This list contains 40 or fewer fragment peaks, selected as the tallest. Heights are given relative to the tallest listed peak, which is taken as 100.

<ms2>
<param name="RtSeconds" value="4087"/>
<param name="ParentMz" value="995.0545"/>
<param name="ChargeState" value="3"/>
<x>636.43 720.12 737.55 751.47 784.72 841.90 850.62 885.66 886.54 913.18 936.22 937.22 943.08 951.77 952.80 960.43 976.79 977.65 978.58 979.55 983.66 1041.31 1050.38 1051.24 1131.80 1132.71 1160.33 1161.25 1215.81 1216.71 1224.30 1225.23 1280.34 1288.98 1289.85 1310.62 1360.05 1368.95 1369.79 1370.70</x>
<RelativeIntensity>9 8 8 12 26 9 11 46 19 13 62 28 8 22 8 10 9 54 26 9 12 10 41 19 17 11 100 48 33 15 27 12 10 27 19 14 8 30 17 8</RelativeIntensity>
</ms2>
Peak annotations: 636.43 [y5], 720.12 [y12++], 751.47 [y6], 784.72 [y13++], 841.90 [y14++], 850.62 [y7], 885.66 [y15++], 913.18 [y23+++], 936.22 [y16++], 1050.38 [y18++], 1131.80 [y19++], 1160.33 [y20++], 1224.30 [y21++], 1288.98 [y22++], 1310.62 [y11], 1368.95 [y23++]
Leading candidate: C[Carbamidomethyl]SC[Carbamidomethyl]EQGYEVTSDEKGC[Carbamidomethyl]QDVDEC[Propionamide]ASR (70%); else other (30%)

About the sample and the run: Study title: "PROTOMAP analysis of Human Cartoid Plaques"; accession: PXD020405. The sample was taken from Homo sapiens. The sample was digested using trypsin. Ion dissociation was performed by CID. Expect fragment mass errors of up to 0.5 m/z.